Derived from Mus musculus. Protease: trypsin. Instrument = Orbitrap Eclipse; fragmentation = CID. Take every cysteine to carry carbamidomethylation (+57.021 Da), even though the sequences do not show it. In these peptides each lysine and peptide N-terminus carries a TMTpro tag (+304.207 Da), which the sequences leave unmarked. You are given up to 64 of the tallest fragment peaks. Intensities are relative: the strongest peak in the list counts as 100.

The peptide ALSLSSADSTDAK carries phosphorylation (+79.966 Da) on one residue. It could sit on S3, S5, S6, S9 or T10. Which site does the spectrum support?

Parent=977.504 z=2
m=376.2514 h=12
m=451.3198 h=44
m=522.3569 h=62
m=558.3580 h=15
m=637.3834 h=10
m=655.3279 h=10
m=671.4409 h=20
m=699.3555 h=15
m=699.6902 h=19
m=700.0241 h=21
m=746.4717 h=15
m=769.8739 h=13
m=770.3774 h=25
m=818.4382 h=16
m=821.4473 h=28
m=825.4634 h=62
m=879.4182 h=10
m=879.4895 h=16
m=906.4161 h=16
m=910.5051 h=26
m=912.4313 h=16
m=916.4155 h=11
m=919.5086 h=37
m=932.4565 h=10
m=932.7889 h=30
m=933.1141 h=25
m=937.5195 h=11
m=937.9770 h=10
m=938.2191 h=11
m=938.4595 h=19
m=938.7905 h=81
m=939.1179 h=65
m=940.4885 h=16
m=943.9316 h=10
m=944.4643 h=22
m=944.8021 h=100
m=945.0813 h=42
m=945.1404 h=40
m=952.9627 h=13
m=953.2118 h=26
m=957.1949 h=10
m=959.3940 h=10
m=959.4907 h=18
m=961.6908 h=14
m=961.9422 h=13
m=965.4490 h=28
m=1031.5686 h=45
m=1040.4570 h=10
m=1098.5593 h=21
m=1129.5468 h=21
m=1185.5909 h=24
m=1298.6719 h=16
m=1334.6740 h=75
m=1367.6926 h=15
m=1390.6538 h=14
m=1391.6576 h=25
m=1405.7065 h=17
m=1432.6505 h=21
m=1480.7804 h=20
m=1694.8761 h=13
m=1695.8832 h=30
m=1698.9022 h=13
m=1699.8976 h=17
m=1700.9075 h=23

Result: site S3, ALS(ph)LSSADSTDAK. S3 fits y9 at 1185.5909 and y10 at 1298.6719; the alternative, S5, fails to. The site that agrees with y8 at 1098.5593, y9 at 1185.5909 and y10 at 1298.6719 is S3 and not S6. The site that agrees with y5 at 825.4634, b8 at 1129.5468 and y9 at 1185.5909 is S3 and not S9.

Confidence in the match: high, 99%
Ions assigned:
| m/z | ion |
|---|---|
| 1334.6740 | b11-H3PO4 |
| 522.3569 | y2 |
| 825.4634 | y5 |
| 1031.5686 | b8-H3PO4 |
| 451.3198 | y1 |
| 1185.5909 | y9 |
| 1129.5468 | b8 |
| 1432.6505 | b11 |
| 1098.5593 | y8 |
| 671.4409 | b4-H3PO4 |
| 1480.7804 | y12-H3PO4 |
| 1405.7065 | b12-H3PO4 |
| 1298.6719 | y10 |
| 940.4885 | y6 |
| 1367.6926 | y11-H3PO4 |
| 558.3580 | b3-H3PO4 |
| 376.2514 | b1 |
| 637.3834 | y3 |